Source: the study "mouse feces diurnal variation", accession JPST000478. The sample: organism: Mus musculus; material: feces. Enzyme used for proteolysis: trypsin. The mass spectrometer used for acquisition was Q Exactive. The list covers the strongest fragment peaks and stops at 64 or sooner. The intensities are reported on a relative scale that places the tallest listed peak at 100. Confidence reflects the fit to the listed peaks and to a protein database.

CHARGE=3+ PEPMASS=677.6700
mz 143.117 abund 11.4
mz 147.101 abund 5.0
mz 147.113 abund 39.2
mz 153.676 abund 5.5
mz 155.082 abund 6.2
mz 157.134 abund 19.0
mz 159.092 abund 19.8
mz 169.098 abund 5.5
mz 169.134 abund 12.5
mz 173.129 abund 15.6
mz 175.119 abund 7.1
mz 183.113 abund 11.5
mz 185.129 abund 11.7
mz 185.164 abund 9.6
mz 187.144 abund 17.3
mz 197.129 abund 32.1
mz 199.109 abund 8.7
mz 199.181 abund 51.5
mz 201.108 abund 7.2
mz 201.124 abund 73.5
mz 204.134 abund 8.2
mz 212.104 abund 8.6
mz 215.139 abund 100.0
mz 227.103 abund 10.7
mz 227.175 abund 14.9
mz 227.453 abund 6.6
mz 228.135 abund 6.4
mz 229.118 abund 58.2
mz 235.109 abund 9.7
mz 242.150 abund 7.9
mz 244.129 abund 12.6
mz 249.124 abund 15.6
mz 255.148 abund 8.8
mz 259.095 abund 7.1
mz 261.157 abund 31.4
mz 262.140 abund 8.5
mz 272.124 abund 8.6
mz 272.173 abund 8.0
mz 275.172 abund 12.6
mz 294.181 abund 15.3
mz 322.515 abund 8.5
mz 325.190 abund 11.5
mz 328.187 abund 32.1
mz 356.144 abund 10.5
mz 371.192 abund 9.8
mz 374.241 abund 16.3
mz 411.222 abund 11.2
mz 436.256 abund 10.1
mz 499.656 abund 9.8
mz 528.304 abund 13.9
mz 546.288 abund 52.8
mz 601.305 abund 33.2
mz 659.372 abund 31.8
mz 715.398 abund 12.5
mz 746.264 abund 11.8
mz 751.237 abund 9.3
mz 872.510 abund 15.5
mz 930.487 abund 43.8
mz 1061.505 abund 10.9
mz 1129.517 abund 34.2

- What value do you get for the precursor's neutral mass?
  Applying (m/z − 1.00728) × 3 yields 2029.988 Da.

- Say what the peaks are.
  y1: 147.113
y2: 261.157
y3: 374.241
y5: 546.288
y6: 659.372
y9: 930.487
b2: 229.118
b3: 328.187
b5: 528.304
y2-NH3: 244.129
a2: 201.124
int GDV: 272.124
int PEE: 356.144

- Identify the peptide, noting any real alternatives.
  {"VEVVTPEESMGDVIGDLNK": "99%"}

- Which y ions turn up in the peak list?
  y1, y2, y3, y5, y6 and y9.

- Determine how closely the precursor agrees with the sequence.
  Referenced to the computed m/z of 677.6699, the error is +0.2 ppm.

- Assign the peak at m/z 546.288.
  That's y5 at m/z 546.288, in other words the last 5 residues (GDLNK), charge 1+.

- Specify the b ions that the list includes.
  b2, b3 and b5.